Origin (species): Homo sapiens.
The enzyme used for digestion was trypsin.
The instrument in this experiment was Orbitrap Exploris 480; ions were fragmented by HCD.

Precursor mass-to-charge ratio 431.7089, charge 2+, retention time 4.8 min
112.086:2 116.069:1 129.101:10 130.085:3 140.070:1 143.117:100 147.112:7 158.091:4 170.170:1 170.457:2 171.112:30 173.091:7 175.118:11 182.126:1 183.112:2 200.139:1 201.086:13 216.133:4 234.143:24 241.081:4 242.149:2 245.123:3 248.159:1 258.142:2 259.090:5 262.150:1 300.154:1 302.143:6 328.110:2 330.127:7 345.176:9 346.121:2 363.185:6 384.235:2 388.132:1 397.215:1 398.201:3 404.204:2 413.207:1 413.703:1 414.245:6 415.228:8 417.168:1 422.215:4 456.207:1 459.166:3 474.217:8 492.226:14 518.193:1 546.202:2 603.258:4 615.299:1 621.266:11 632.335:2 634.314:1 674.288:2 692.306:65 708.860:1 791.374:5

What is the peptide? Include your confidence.
AVAEEESK
Assignment confidence: secure, 99%

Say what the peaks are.
y1-18 at 129.101, y1-17 at 130.085, a2 at 143.117, y1 at 147.112, b2 at 171.112, internal AE-28 at 173.091, internal AE at 201.086, y2-18 at 216.133, y2 at 234.143, internal EE-18 at 241.081, b3 at 242.149, internal EE at 259.090, internal VAE at 300.154, internal EES-18 at 328.110, internal AEE at 330.127, y3-18 at 345.176, internal EES at 346.121, y3 at 363.185, internal EEE at 388.132, internal AEEE at 459.166, y4-18 at 474.217, y4 at 492.226, y5-18 at 603.258, y5 at 621.266, y6 at 692.306, y7 at 791.374

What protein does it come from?
Cytoplasmic 60S subunit biogenesis factor ZNF622 (ZNF622, Q969S3), residues 56 to 63.

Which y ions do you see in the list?
y1, y2, y3, y4, y5, y6 and y7.

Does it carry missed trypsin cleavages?
No site was missed.